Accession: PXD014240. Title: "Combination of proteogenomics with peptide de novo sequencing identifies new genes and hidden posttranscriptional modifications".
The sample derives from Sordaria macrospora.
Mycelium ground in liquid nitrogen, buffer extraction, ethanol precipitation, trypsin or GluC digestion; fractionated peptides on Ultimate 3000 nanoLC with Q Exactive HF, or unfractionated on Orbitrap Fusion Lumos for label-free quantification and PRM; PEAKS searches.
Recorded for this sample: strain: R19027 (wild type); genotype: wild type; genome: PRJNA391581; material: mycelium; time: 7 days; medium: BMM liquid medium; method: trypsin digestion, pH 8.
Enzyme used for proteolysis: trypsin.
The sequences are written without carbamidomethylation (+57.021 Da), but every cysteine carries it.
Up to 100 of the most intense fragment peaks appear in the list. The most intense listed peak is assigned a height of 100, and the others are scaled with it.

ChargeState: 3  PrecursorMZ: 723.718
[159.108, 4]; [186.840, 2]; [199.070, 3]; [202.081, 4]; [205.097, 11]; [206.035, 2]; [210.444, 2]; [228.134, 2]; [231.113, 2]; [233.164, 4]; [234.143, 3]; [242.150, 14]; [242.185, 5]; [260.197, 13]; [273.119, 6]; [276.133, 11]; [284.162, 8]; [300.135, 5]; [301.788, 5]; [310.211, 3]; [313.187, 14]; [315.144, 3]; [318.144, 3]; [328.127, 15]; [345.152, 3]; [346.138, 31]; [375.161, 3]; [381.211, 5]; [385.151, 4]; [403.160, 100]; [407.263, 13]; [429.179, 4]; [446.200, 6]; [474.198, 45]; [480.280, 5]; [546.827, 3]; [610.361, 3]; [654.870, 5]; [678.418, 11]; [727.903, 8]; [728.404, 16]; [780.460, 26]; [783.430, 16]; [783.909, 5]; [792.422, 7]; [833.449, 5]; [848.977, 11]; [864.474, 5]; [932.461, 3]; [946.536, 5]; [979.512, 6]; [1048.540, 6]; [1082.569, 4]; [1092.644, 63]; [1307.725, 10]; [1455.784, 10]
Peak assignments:
* 260.197 = y2 +LK
* 407.263 = y3 +F
* 780.460 = y6 +PYI
* 1092.644 = y9 +PSK
* 546.827 = y9^2+
* 1307.725 = y12 +GGT
* 727.903 = y13^2+ +F
* 199.070 = b2 +[Gln->pyro-Glu]-QS
* 346.138 = b3 +F
* 403.160 = b4 +G
* 474.198 = b5 +A
* 242.185 = y2-H2O
* 783.430 = y14-NH3^2+
* 328.127 = b3-H2O
* 385.151 = b4-H2O
* 318.144 = a3
* 446.200 = a5
* 205.097 = int(FG)
* 242.150 = int(LQ)
* 276.133 = int(QF)
* 313.187 = int(ALQ)
Best hit: [Gln->pyro-Glu]-QSFGALQFGGTPSKPYIFLK
Reliability: very strong, 99%
Molecular formula: C105H153N23O27; Theoretical neutral mass: 2168.1306 Da; Share of listed intensity explained: 70%; Backbone bonds with an ion: 10 of 19; Protein match: Glutaminase GtaA (SMACR_06286, A0A8S8ZZ04); Protein positions: 354-373; Precursor neutral mass: 2168.132 Da; Order not fixed by the main ion series: Q1-S2, L6-Q7, G9-T11, P12-K14, P15-I17, L19-K20